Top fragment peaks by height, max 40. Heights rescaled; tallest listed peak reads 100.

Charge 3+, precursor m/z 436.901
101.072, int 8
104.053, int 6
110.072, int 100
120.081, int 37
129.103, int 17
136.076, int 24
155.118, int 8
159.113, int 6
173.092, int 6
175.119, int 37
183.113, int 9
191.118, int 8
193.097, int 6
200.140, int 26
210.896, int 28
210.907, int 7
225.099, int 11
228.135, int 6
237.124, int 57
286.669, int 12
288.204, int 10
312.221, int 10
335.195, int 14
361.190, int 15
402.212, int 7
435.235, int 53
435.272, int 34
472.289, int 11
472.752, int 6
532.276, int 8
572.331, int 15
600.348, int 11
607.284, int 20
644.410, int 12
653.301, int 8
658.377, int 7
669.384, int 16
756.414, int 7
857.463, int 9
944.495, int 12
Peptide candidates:
  NLHSTSPHFIR (0.99)
Mods: none; Chemical formula: C58H89N19O16; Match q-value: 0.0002; Precursor neutral mass: 1307.681 Da
Peak identities: 175.119 = y1 +R; 288.204 = y2 +I; 435.272 = y3 +F; 572.331 = y4 +H; 286.669 = y4²⁺; 669.384 = y5 +P; 335.195 = y5²⁺; 756.414 = y6 +S; 857.463 = y7 +T; 944.495 = y8 +S; 472.752 = y8²⁺; 361.190 = y9³⁺ +H; 228.135 = b2 +NL; 532.276 = y9-H2O²⁺; 200.140 = a2; 225.099 = internal HS; 110.072 = H immonium; 120.081 = F immonium

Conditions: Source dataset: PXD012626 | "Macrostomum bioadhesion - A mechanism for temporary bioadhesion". Source species: Macrostomum lignano. Sample conditions: strain: DV1; material: tail tissue; extract: deglycosylated. Digestion of the proteins employed trypsin. Instrument: Q Exactive (fragmentation by HCD).